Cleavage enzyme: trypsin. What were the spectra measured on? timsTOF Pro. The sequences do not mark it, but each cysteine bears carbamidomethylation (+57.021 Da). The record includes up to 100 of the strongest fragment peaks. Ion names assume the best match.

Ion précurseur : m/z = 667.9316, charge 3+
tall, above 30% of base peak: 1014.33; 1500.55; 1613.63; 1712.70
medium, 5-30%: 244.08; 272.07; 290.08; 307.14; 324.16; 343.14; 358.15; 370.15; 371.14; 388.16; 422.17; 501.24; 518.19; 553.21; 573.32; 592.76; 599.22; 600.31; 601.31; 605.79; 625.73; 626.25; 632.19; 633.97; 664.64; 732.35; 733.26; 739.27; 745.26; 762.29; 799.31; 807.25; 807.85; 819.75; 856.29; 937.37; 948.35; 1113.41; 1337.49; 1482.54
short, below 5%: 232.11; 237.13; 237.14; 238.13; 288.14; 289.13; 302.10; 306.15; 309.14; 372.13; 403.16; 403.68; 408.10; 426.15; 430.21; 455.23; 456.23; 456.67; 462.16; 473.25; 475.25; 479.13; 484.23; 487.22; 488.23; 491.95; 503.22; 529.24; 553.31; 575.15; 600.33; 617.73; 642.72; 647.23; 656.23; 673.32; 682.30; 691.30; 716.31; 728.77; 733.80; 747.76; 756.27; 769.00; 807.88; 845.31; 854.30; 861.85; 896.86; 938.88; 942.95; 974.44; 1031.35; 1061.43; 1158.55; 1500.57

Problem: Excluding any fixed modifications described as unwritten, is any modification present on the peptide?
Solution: No modifications to list.

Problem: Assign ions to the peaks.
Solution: 237.13: int(HV), 272.07: b2-H2O, 289.13: y2-H2O, 290.08: b2, 302.10: int(DGE), 307.14: y2, 371.14: b3-H2O, 422.17: y3, 484.23: b4-H2O, 553.21: y4, 625.73: y10^2+, 739.27: y6, 854.30: y7, 1014.33: y8, 1113.41: y9, 1337.49: y11, 1482.54: y12-H2O, 1500.55: y12, 1613.63: y13, 1712.70: y14

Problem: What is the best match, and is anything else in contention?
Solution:
  ECVLYSHVCDGEMDCK [0.99]

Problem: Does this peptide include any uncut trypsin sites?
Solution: It has none.

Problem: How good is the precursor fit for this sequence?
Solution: A theoretical m/z of 667.9318 puts the error at -0.3 ppm.